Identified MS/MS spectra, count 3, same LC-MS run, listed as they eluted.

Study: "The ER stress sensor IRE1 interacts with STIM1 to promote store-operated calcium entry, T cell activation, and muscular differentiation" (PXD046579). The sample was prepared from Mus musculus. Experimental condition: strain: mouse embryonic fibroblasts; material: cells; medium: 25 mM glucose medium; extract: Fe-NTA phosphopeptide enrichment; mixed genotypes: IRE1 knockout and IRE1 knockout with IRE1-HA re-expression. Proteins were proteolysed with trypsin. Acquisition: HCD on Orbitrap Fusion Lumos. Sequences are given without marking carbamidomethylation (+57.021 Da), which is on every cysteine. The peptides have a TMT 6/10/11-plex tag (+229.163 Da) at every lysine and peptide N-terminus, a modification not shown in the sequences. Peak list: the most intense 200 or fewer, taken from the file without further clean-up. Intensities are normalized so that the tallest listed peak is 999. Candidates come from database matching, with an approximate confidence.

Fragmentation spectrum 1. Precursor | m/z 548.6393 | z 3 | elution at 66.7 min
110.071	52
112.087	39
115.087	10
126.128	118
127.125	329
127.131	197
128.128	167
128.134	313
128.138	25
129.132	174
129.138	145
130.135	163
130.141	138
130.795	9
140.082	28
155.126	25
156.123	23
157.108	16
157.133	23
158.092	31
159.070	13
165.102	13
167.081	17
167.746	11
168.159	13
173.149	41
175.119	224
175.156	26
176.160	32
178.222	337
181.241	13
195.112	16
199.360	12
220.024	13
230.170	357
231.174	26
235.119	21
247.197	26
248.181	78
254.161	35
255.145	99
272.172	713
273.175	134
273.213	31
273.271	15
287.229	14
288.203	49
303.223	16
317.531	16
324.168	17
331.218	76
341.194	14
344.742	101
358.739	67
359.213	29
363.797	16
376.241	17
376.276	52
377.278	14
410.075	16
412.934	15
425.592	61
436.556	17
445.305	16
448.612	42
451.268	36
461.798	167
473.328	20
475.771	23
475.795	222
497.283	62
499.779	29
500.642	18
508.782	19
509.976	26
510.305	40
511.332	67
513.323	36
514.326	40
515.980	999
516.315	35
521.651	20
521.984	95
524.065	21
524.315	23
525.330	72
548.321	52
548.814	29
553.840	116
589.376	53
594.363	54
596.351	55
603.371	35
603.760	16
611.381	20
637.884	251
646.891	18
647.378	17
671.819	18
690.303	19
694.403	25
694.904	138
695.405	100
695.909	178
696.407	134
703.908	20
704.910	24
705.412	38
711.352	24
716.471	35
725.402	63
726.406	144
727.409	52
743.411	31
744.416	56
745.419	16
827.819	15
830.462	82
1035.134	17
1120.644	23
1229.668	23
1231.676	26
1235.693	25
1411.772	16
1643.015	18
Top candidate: EKPHVGVS(ph)PR
Confidence: very high
Mods: phosphorylation on S8 | Chemical formula: C64[13C]8H121N18[15N]2O21P | Calculated mass: 1642.8962 Da | Explained intensity: 62% | Measured neutral mass: 1642.896 Da
Interpreted peaks: 110.07 Imm-H, 112.09 Imm-R-17, 126.13 reporter ion, 127.13 reporter ion, 127.13 reporter ion, 128.13 reporter ion, 128.13 reporter ion, 128.14 reporter ion, 129.13 reporter ion, 129.14 reporter ion, 130.14 reporter ion, 130.14 reporter ion, 157.11 y1-18, 158.09 y1-17, 175.12 y1, 230.17 whole tag, 231.17 whole tag iso1, 235.12 int. PH, 254.16 y2-18, 255.15 y2-17, 272.17 y2, 273.18 y2 iso1, 331.22 a1, 341.19 y3-98, 358.74 b2^2, 359.21 b1, 475.80 b4^2, 497.28 y5-98, 515.98 prec-98^3, 516.32 prec-98^3 iso1, 525.33 b5^2, 553.84 b6^2, 594.36 b7-18^2, 596.35 y6-98, 603.37 b7^2, 637.88 b8-98^2, 716.47 b2, 830.46 y8-98

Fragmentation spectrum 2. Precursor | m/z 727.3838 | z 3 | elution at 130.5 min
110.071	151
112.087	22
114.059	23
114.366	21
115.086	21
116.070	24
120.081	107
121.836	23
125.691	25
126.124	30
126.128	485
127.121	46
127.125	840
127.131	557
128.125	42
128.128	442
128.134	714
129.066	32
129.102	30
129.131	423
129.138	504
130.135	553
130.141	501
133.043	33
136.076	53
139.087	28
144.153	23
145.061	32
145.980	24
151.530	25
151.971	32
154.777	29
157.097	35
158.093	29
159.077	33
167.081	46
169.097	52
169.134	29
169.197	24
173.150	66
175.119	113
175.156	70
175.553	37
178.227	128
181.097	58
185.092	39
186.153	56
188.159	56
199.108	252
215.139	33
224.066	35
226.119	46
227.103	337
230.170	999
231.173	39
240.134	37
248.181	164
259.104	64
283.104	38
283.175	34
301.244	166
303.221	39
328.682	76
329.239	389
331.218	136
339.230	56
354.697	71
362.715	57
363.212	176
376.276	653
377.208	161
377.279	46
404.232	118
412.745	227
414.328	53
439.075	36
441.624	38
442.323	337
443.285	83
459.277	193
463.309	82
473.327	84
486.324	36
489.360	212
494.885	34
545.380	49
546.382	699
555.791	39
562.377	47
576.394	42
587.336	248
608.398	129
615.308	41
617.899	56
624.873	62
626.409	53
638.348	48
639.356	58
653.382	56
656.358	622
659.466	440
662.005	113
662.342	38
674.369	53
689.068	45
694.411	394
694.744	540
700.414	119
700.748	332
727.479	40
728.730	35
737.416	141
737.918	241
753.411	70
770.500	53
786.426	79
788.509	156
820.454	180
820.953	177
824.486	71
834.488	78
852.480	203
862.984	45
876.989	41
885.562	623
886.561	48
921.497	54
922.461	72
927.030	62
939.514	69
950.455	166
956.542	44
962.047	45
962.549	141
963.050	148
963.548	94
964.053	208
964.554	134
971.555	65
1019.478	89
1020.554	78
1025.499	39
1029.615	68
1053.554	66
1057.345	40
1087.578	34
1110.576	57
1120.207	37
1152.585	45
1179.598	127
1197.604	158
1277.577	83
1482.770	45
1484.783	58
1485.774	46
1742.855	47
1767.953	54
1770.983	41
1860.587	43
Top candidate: TQQS(ph)PVSNGSPELGIK
Confidence: very high
Mods: phosphorylation on S4 | Chemical formula: C85[13C]8H157N22[15N]2O33P | Calculated mass: 2179.1292 Da | Explained intensity: 54% | Measured neutral mass: 2179.130 Da
Interpreted peaks: 126.12 reporter ion, 126.13 reporter ion, 127.12 reporter ion, 127.13 reporter ion, 127.13 reporter ion, 128.13 reporter ion, 128.13 reporter ion, 128.13 reporter ion, 129.13 reporter ion, 129.14 reporter ion, 130.14 reporter ion, 130.14 reporter ion, 230.17 whole tag, 231.17 whole tag iso1, 259.10 int. SNG, 303.22 a1, 331.22 b1, 376.28 y1, 377.28 y1 iso1, 443.29 y6^2, 459.28 b2, 489.36 y2, 546.38 y3, 587.34 b3, 656.36 b4-98, 659.47 y4, 753.41 b5-98, 770.50 y5-18, 788.51 y5, 852.48 b6-98, 885.56 y6, 886.56 y6 iso1, 922.46 a6, 939.51 b7-98, 950.46 b6, 1019.48 b7-18, 1029.62 y8, 1053.55 b8-98, 1110.58 b9-98, 1197.60 b10-98, 1277.58 b10-18

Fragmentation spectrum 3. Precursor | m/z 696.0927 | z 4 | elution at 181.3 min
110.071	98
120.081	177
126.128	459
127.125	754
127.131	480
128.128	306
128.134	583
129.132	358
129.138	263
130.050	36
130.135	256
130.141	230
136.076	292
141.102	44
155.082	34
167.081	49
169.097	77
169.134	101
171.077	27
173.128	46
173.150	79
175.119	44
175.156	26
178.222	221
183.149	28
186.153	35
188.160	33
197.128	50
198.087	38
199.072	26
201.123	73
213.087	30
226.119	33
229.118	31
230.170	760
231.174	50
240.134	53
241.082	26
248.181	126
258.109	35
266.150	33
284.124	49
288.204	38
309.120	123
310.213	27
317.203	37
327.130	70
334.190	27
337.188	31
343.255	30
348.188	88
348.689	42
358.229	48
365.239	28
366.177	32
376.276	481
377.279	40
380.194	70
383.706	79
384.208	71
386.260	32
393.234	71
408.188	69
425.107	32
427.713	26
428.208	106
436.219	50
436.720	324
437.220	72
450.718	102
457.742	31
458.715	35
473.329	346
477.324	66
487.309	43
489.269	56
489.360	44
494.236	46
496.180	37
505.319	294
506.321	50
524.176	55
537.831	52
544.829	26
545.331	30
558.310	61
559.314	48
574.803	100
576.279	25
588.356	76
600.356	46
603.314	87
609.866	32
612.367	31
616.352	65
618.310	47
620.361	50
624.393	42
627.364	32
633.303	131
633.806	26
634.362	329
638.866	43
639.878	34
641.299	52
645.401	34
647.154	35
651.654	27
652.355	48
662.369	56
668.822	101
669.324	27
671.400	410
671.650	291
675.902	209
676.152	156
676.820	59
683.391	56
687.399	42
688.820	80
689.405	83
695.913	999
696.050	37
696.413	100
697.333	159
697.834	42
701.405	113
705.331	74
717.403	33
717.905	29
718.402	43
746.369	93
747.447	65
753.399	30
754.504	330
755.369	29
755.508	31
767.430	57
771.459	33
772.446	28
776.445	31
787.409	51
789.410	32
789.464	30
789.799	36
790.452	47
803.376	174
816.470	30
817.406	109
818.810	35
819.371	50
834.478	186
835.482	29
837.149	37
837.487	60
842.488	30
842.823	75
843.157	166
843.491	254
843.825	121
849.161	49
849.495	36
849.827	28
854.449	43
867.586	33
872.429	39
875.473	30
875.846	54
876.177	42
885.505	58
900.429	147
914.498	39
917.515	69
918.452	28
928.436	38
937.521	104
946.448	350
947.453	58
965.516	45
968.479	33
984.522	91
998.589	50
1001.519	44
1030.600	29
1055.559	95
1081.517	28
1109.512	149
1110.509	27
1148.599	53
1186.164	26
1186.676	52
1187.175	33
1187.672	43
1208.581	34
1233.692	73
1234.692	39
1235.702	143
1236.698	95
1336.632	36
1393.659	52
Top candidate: QMNMS(ph)PPPGNAGPVIM(ox)SLEEK
Confidence: high
Mods: phosphorylation on S5 and oxidation on M16 | Chemical formula: C110[13C]8H196N27[15N]2O39PS3 | Calculated mass: 2780.3354 Da | Explained intensity: 35% | Measured neutral mass: 2780.342 Da
Interpreted peaks: 126.13 reporter ion, 127.13 reporter ion, 127.13 reporter ion, 128.13 reporter ion, 128.13 reporter ion, 129.13 reporter ion, 129.14 reporter ion, 130.14 reporter ion, 130.14 reporter ion, 230.17 whole tag, 231.17 whole tag iso1, 358.23 b1, 376.28 y1, 377.28 y1 iso1, 487.31 y2-18, 489.27 b2, 505.32 y2, 506.32 y2 iso1, 603.31 b3, 616.35 y3-18, 634.36 y3, 747.45 y4, 803.38 b5-98, 816.47 y5-18, 834.48 y5, 835.48 y5 iso1, 900.43 b6-98, 917.52 y6-64, 1030.60 y7-64, 1081.52 y18-17^2, 1336.63 b11-98, 1393.66 b12-98